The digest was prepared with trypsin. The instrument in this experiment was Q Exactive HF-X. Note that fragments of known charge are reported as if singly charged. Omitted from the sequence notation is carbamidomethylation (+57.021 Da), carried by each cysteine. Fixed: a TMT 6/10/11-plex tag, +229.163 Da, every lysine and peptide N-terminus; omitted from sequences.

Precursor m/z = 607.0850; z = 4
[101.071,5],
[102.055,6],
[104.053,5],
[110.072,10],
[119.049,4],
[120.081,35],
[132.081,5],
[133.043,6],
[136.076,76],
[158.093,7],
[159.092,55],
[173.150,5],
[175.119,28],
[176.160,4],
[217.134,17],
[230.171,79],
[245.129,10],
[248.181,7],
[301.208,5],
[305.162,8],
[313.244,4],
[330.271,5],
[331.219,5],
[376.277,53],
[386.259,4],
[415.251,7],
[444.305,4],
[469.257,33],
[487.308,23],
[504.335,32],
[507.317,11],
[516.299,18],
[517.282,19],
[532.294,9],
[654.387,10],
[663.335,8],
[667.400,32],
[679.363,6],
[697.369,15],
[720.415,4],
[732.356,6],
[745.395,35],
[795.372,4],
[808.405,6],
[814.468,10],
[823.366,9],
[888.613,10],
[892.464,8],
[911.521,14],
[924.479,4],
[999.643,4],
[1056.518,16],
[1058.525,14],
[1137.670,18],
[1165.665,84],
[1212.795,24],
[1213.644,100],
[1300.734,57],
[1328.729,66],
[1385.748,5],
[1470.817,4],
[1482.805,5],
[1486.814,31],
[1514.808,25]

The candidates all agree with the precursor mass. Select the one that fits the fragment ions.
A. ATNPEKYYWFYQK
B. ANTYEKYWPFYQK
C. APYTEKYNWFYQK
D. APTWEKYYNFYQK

B fits best. Matched fragment ions of the b and y series: 6 for A, 13 for B, 5 for C and 5 for D.

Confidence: 99%
Identified fragments: 101.071 [imm Q], 102.055 [imm E], 120.081 [imm F], 136.076 [imm Y], 159.092 [imm W], 217.134 [internal PF-CO], 230.171 [tag ion], 245.129 [internal PF], 301.208 [b1], 376.277 [y1], 415.251 [b2], 487.308 [y2-NH3], 504.335 [y2], 516.299 [b3], 667.400 [y3], 679.363 [b4], 808.405 [b5], 814.468 [y4], 911.521 [y5], 1137.670 [a6], 1165.665 [b6], 1300.734 [a7], 1328.729 [b7], 1486.814 [a8], 1514.808 [b8]